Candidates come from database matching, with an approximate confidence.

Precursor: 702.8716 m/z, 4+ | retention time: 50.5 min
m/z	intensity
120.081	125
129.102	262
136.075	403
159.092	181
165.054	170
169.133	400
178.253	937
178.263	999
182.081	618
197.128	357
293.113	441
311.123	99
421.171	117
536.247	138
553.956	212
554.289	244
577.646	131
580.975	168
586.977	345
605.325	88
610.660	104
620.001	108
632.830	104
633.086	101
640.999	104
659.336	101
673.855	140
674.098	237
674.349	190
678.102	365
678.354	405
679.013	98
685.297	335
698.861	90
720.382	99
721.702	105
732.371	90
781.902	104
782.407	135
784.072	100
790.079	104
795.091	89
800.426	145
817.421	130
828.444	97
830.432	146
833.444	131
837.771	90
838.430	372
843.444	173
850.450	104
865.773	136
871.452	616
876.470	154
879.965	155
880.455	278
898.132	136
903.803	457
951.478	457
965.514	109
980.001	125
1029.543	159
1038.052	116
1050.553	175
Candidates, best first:
1. VPVEVSRKNPKFM(ox)ETVAEKALQEY | 90%
Modifications: oxidation on M13 | Formula: C125H202N32O39S | Mass error: +1.6 ppm | Explained intensity: 45% | Bonds covered: 8 of 23 | Species: Homo sapiens
Peak labels: F immonium 120.081, Y immonium 136.075, a2 169.133, y1 182.081, b2 197.128, y2-H2O 293.113, y2 311.123, y3-H2O 421.171, b15+++ 586.977, b16+++ 620.001, y23++++ 678.102, y23++++ isotope 678.354, b22+++ 833.444, y21+++ 838.430, y22+++ 871.452, b23+++ 876.470, b15++ 879.965, y23+++ 903.803, y8 951.478, b18++ 1029.543, y9 1050.553

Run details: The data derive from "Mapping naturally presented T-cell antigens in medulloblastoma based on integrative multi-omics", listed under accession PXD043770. The sample analysed here came from Homo sapiens. The peptides under study were measured in the absence of a protease digestion step. Spectra were recorded on Orbitrap Fusion Lumos using HCD fragmentation.